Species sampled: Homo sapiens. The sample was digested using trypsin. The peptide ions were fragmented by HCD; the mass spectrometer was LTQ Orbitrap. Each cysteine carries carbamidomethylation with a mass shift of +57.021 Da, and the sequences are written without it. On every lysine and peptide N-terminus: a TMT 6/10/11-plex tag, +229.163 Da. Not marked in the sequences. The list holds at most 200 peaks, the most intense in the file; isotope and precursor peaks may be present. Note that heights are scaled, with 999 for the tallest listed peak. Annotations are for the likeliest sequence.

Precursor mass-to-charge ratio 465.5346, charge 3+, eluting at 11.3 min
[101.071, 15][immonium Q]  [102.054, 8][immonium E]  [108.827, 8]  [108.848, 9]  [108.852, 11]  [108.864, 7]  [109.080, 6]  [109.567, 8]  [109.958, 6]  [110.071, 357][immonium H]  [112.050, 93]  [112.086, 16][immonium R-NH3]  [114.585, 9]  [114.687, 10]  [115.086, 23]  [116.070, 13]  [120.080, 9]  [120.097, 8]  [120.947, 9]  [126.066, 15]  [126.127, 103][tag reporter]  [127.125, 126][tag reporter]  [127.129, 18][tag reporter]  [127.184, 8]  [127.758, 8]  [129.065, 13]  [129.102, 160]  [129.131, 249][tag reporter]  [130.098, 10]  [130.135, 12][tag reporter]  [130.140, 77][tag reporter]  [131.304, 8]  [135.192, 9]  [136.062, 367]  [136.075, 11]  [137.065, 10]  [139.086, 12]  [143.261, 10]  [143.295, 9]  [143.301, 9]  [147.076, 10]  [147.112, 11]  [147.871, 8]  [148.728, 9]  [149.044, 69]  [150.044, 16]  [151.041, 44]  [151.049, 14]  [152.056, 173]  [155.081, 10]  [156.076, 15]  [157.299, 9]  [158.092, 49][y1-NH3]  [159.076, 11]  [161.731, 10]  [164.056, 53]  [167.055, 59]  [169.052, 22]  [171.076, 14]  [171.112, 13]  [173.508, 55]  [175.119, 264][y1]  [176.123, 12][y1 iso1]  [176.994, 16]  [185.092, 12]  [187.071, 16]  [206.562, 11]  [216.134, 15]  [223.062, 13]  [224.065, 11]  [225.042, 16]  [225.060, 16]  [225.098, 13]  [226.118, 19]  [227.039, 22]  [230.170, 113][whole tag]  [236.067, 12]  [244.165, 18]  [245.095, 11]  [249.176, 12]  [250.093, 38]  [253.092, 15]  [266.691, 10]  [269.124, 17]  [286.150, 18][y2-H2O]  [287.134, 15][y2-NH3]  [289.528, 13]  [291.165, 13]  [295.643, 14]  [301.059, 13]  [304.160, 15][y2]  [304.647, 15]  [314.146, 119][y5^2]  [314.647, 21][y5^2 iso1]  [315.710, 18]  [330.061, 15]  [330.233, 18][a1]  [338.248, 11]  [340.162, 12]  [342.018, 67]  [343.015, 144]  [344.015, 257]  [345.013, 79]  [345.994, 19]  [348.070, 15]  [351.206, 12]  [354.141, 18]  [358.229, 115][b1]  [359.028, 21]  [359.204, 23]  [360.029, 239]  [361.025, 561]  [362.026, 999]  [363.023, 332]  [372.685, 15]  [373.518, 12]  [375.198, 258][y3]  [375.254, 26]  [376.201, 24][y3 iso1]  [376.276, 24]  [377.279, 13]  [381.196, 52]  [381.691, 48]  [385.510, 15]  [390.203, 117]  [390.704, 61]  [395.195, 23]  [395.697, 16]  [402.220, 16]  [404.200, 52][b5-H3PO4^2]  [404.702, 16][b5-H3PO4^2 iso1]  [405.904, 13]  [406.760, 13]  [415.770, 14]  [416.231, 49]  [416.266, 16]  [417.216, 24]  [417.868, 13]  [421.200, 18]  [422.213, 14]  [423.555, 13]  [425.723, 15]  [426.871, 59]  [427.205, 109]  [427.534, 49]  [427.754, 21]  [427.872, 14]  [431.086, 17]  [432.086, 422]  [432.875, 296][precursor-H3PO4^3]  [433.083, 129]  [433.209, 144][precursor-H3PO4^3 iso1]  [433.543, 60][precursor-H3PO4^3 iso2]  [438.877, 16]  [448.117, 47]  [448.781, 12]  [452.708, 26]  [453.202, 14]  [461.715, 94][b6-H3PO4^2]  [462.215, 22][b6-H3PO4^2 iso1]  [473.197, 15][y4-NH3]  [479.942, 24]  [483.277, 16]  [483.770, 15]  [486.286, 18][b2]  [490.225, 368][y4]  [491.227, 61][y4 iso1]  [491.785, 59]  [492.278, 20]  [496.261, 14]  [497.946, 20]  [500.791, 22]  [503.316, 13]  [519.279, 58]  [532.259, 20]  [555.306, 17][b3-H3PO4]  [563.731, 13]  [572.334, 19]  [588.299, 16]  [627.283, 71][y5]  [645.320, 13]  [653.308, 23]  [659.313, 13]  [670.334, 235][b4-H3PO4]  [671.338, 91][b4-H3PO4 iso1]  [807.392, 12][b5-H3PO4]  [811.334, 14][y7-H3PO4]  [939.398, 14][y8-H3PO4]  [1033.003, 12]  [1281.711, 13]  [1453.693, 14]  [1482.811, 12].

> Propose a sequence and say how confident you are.
QQS[+79.9663]DHDAER (99%)

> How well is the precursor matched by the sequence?
The expected m/z is 465.5348, making the error -0.5 ppm.